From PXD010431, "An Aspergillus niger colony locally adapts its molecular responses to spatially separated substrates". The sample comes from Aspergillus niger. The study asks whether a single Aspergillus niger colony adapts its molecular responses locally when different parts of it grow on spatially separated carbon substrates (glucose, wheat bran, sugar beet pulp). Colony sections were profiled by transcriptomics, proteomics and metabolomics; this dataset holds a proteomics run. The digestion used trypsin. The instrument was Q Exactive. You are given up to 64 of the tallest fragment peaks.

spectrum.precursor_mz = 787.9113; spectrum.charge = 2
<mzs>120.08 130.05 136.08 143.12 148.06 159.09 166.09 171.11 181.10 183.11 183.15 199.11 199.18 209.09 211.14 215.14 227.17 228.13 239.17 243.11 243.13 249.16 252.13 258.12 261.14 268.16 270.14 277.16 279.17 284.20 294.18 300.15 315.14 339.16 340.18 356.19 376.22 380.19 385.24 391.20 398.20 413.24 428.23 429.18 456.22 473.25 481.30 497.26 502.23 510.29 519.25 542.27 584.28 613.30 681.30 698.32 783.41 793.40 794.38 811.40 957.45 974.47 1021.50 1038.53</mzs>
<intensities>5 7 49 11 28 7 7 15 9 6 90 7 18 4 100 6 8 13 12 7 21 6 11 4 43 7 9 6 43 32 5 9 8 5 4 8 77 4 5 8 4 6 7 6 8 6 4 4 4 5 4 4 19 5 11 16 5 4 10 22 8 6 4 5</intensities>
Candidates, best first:
1) GAVPTAWQNLYIIE | 0.90
PTMs: none; Calculated mass: 1573.8140 Da; Bond coverage: 6 of 13; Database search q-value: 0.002; Observed mass: 1573.808 Da; Specificity: one end was not made by the enzyme; Order not fixed by the main ion series: G1-V3, P4-A6, W7-Q8, N9-L10, Y11-I12
Labelled peaks: 130.05 (y1-H2O+) | 136.08 (immonium Y) | 148.06 (y1+) | 159.09 (immonium W) | 228.13 (b3+) | 243.13 (y2-H2O+) | 252.13 (internal PTA-H2O) | 261.14 (y2+) | 268.16 (internal AVP) | 270.14 (internal PTA) | 356.19 (internal QNL) | 391.20 (internal NLY) | 429.18 (internal WQN) | 456.22 (internal PTAW) | 497.26 (b6+) | 519.25 (internal QNLY) | 542.27 (internal WQNL) | 584.28 (internal PTAWQ) | 698.32 (internal PTAWQN) | 783.41 (a8+) | 793.40 (b8-H2O+) | 794.38 (b8-NH3+) | 811.40 (b8+) | 1021.50 (b10-NH3+) | 1038.53 (b10+)